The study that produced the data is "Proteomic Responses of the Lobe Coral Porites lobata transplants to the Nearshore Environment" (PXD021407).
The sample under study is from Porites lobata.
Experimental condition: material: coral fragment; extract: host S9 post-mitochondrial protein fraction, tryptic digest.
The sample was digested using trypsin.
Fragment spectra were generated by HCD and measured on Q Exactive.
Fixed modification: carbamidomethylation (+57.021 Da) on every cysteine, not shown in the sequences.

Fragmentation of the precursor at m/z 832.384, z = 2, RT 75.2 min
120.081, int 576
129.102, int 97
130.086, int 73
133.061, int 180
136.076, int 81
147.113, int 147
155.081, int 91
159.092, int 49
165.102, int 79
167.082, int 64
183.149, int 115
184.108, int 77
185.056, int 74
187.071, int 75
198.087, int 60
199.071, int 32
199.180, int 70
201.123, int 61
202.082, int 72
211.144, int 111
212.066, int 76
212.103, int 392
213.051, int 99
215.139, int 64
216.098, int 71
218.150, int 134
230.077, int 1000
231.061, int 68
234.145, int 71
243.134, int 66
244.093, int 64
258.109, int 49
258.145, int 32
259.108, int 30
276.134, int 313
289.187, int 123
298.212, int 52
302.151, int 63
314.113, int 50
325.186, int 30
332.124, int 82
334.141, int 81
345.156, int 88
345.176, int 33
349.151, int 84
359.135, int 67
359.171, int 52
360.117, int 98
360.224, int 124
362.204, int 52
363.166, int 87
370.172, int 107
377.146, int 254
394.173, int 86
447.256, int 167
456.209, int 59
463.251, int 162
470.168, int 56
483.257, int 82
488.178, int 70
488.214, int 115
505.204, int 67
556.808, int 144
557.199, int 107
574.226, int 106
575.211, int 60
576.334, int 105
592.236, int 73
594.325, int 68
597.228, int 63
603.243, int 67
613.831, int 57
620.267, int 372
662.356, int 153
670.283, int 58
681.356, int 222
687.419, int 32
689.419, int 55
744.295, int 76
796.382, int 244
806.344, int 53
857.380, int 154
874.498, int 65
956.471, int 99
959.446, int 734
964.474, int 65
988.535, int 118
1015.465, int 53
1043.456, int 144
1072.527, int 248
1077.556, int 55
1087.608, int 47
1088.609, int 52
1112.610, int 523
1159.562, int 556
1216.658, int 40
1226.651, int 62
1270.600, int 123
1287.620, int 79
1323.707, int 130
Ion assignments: b(2) = 230.077, y(9) = 959.446, imm F = 120.081, y(11) = 1159.562, internal FQ = 276.134, b(3) = 377.146, y(10) = 1072.527, y(8) = 796.382, y(7) = 681.356, y(5) = 447.256, y(1) = 147.113, y(2) = 218.150, y(4) = 360.224, y(3) = 289.187, y(12)-NH3 = 1270.600, b(5)-H2O = 574.226, b(2)-NH3 = 213.051, b(3)-NH3 = 360.117, y(1)-H2O = 129.102, internal FQS-H2O = 345.156, internal FQS = 363.166, a(3) = 349.151, imm Y = 136.076, y(12) = 1287.620, b(2)-H2O = 212.066, b(5) = 592.236, y(1)-NH3 = 130.086, a(2) = 202.082, internal QS = 216.098, b(4)-NH3 = 488.178, y(6) = 594.325, b(3)-H2O = 359.135, b(4) = 505.204, y(2)-NH3 = 201.123, b(5)-NH3 = 575.211, internal QS-H2O = 198.087
Sequence: DNFQSIYDSFSAAAK (99%)
Modified residues: none
Theoretical neutral mass: 1662.7526 Da
Intensity explained: 53%
Bond coverage: 13 of 14
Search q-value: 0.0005
Organism: Porites lobata
Neutral mass: 1662.753 Da
Termini: one end was not made by the enzyme
Residues whose order the peaks leave open: D1-N2